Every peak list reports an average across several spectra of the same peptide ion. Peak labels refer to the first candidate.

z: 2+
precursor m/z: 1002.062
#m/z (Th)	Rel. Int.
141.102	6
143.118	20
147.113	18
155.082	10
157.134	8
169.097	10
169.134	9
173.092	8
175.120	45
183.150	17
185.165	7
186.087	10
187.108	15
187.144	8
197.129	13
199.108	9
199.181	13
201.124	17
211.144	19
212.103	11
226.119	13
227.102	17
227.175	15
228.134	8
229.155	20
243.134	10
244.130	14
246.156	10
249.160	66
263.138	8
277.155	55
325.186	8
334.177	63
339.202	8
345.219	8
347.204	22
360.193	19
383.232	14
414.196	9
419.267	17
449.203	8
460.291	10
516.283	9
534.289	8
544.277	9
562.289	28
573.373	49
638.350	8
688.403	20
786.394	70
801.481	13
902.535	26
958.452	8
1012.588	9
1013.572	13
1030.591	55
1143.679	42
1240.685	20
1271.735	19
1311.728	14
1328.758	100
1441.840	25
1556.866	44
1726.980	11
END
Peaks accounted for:
mz,ion
175.12,y1
246.16,y2
347.20,y3
460.29,y4
573.37,y5
688.40,y6
801.48,y7
902.54,y8
1030.59,y9
1143.68,y10
1271.74,y11
1328.76,y12
1441.84,y13
1556.87,y14
1726.98,y16
277.16,b2
334.18,b3
562.29,b5
1012.59,y9-H2O
1013.57,y9-NH3
1311.73,y12-NH3
544.28,b5-H2O
249.16,a2
534.29,a5
155.08,int TA-H2O
173.09,int TA
186.09,int GQ
199.18,int LI-CO
227.18,int LI
414.20,int DIGQ
Proposed sequence: YLGIDIGQIQTLDLITAR, 99%
Calculated mass: 2002.1099 Da; Backbone bonds with an ion: 16 of 17; Source protein: Lipophilic envelope-spanning tunnel protein B (letB, P76272); Residues: 655-672; Stretches of unproven order: Y1-L2

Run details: This one is from Escherichia coli. Spectra were acquired by HCD fragmentation.